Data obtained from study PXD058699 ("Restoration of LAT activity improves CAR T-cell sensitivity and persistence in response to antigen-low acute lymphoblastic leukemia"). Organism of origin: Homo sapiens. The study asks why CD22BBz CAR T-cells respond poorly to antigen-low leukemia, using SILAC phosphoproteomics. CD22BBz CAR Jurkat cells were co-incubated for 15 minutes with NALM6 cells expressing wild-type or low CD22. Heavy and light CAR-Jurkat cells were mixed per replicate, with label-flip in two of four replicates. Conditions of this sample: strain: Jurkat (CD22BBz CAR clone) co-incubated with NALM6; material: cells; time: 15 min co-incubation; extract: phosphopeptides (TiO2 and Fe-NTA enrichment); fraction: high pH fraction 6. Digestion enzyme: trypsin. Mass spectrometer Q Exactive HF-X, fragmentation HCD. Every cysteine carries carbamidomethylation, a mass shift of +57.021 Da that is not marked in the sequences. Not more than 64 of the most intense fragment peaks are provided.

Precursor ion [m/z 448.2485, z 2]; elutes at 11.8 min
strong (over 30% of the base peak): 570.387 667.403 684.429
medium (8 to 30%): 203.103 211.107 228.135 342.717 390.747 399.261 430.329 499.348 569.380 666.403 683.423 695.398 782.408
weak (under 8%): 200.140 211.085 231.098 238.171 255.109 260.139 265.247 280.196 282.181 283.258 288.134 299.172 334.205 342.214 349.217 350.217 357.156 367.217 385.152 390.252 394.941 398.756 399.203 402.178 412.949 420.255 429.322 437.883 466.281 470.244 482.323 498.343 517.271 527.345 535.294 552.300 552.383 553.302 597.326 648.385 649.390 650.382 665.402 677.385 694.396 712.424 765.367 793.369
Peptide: INAS[Phospho]FK[Label:2H(4)]K[Label:2H(4)]
Reliability: high
Modifications: phosphorylation on S4, a SILAC label on K6 and a SILAC label on K7
Elemental formula: C37H55[2H]8N10O13P
Calculated monoisotopic mass: 894.4816 Da
Precursor error: +1.0 ppm
Matched intensity: 52%
From protein: tRNA (guanine(6)-N(2))-methyltransferase THUMP3 (THUMPD3, Q9BV44)
Location: 135-141
Organism: Homo sapiens
Fragment matches: 283.258 y2; 430.329 y3; 597.326 y4; 782.408 y6; 228.135 b2; 299.172 b3; 265.247 y2-H2O; 499.348 y4-H3PO4; 570.387 y5-H3PO4; 684.429 y6-H3PO4; 342.717 y6-H3PO4²⁺; 211.107 b2-NH3; 200.140 a2; 399.261 parent-H3PO4²⁺; 280.196 int FK[Label:2H(4)]